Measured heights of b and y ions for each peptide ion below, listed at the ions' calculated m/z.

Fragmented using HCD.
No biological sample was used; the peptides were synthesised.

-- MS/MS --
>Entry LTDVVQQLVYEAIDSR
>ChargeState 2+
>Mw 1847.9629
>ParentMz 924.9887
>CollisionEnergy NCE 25
| mass/charge | Height | assignment |
| --- | --- | --- |
| 175.119 | 2 | y1 |
| 215.139 | 5 | b2 |
| 262.151 | 20 | y2 |
| 330.166 | 28 | b3 |
| 377.178 | 32 | y3 |
| 429.234 | 48 | b4 |
| 490.262 | 16 | y4 |
| 528.303 | 36 | b5 |
| 561.299 | 29 | y5 |
| 656.361 | 19 | b6 |
| 661.341 | 7 | y11++ |
| 690.342 | 37 | y6 |
| 760.409 | 2 | y13++ |
| 784.420 | 29 | b7 |
| 853.405 | 100 | y7 |
| 868.447 | 2 | y15++ |
| 897.504 | 40 | b8 |
| 952.473 | 83 | y8 |
| 996.572 | 31 | b9 |
| 1065.557 | 60 | y9 |
| 1159.636 | 8 | b10 |
| 1193.616 | 52 | y10 |
| 1288.678 | 7 | b11 |
| 1321.675 | 72 | y11 |
| 1359.715 | 4 | b12 |
| 1420.743 | 34 | y12 |
| 1472.800 | 5 | b13 |
| 1519.812 | 2 | y13 |

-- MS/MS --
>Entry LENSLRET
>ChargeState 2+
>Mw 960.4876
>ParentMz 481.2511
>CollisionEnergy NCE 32
| mass/charge | Height | assignment |
| --- | --- | --- |
| 120.066 | 2 | y1 |
| 243.134 | 22 | b2 |
| 357.177 | 2 | b3 |
| 405.209 | 7 | y3 |
| 518.293 | 8 | y4 |
| 605.325 | 20 | y5 |
| 719.368 | 100 | y6 |
| 842.437 | 2 | b7 |
| 848.411 | 41 | y7 |

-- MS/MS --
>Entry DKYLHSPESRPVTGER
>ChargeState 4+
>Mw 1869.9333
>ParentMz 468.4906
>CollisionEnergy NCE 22
| mass/charge | Height | assignment |
| --- | --- | --- |
| 175.119 | 3 | y1 |
| 244.129 | 5 | b2 |
| 329.171 | 27 | b5++ |
| 372.687 | 48 | b6++ |
| 376.532 | 36 | y10+++ |
| 405.542 | 26 | y11+++ |
| 407.193 | 3 | b3 |
| 451.246 | 23 | y8++ |
| 462.231 | 3 | y4 |
| 485.735 | 2 | b8++ |
| 488.923 | 7 | y13+++ |
| 515.767 | 6 | y9++ |
| 520.277 | 1 | b4 |
| 543.278 | 68 | y14+++ |
| 564.294 | 100 | y10++ |
| 566.281 | 2 | b15+++ |
| 585.976 | 3 | y15+++ |
| 607.810 | 30 | y11++ |
| 657.336 | 10 | b5 |
| 658.352 | 4 | y6 |
| 676.339 | 2 | y12++ |
| 744.367 | 6 | b6 |

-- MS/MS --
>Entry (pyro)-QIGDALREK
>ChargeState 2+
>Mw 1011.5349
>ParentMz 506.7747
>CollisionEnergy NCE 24
| mass/charge | Height | assignment |
| --- | --- | --- |
| 147.113 | 21 | y1 |
| 225.123 | 15 | b2 |
| 276.155 | 8 | y2 |
| 282.145 | 7 | b3 |
| 308.692 | 100 | y5++ |
| 366.206 | 11 | y6++ |
| 394.717 | 62 | y7++ |
| 397.172 | 67 | b4 |
| 432.257 | 36 | y3 |
| 468.209 | 30 | b5 |
| 545.341 | 31 | y4 |
| 616.378 | 81 | y5 |
| 731.405 | 5 | y6 |
| 737.394 | 15 | b7 |
| 788.426 | 15 | y7 |
| 866.437 | 31 | b8 |

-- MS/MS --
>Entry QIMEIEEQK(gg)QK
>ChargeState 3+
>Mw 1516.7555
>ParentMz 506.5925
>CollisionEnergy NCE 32
| mass/charge | Height | assignment |
| --- | --- | --- |
| 147.113 | 29 | y1 |
| 242.150 | 24 | b2 |
| 275.171 | 33 | y2 |
| 323.188 | 3 | y4++ |
| 373.190 | 15 | b3 |
| 387.709 | 2 | y5++ |
| 452.230 | 5 | y6++ |
| 502.233 | 50 | b4 |
| 508.772 | 16 | y7++ |
| 517.309 | 100 | y3 |
| 573.293 | 5 | y8++ |
| 615.317 | 17 | b5 |
| 638.814 | 7 | y9++ |
| 645.368 | 51 | y4 |
| 744.360 | 7 | b6 |
| 774.410 | 87 | y5 |
| 873.402 | 2 | b7 |
| 903.453 | 69 | y6 |
| 1016.537 | 25 | y7 |
| 1145.580 | 8 | y8 |

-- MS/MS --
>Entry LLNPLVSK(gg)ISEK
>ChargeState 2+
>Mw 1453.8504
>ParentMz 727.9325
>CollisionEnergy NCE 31
| mass/charge | Height | assignment |
| --- | --- | --- |
| 147.113 | 8 | y1 |
| 227.175 | 42 | b2 |
| 276.155 | 4 | y2 |
| 341.218 | 26 | b3 |
| 363.187 | 10 | y3 |
| 438.271 | 5 | b4 |
| 476.271 | 10 | y4 |
| 557.827 | 60 | y9++ |
| 614.848 | 20 | y10++ |
| 650.424 | 3 | b6 |
| 718.409 | 7 | y5 |
| 805.441 | 47 | y6 |
| 904.510 | 40 | y7 |
| 1017.594 | 13 | y8 |
| 1114.647 | 100 | y9 |
| 1228.690 | 23 | y10 |

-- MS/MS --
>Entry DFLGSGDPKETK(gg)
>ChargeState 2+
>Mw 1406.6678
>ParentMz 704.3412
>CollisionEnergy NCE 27
| mass/charge | Height | assignment |
| --- | --- | --- |
| 261.156 | 16 | y1 |
| 263.103 | 88 | b2 |
| 362.203 | 10 | y2 |
| 376.187 | 21 | b3 |
| 433.208 | 11 | b4 |
| 488.241 | 5 | y8++ |
| 491.246 | 2 | y3 |
| 516.751 | 9 | y9++ |
| 520.240 | 6 | b5 |
| 573.293 | 32 | y10++ |
| 577.262 | 2 | b6 |
| 619.341 | 3 | y4 |
| 646.828 | 4 | y11++ |
| 692.289 | 7 | b7 |
| 716.394 | 100 | y5 |
| 831.421 | 8 | y6 |
| 888.442 | 24 | y7 |
| 975.474 | 30 | y8 |
| 1032.496 | 95 | y9 |
| 1046.479 | 6 | b10 |
| 1145.580 | 15 | y10 |
| 1147.527 | 7 | b11 |

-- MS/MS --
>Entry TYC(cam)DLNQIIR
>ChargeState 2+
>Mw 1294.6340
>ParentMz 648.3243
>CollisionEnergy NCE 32
| mass/charge | Height | assignment |
| --- | --- | --- |
| 175.119 | 23 | y1 |
| 265.118 | 20 | b2 |
| 288.203 | 15 | y2 |
| 401.287 | 12 | y3 |
| 425.149 | 3 | b3 |
| 516.269 | 8 | y8++ |
| 529.346 | 12 | y4 |
| 540.176 | 3 | b4 |
| 597.800 | 2 | y9++ |
| 643.389 | 34 | y5 |
| 756.473 | 30 | y6 |
| 871.500 | 49 | y7 |
| 1031.530 | 100 | y8 |
| 1194.594 | 2 | y9 |

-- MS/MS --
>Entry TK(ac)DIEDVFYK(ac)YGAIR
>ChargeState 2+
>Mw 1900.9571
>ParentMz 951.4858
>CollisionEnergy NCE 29
| mass/charge | Height | assignment |
| --- | --- | --- |
| 175.119 | 8 | y1 |
| 272.160 | 51 | b2 |
| 387.187 | 85 | b3 |
| 416.262 | 34 | y4 |
| 500.271 | 9 | b4 |
| 579.325 | 43 | y5 |
| 744.341 | 10 | b6 |
| 749.430 | 29 | y6 |
| 843.409 | 7 | b7 |
| 912.494 | 49 | y7 |
| 1059.562 | 100 | y8 |
| 1158.631 | 35 | y9 |
| 1273.658 | 53 | y10 |
| 1402.700 | 56 | y11 |
| 1515.784 | 21 | y12 |
| 1630.811 | 57 | y13 |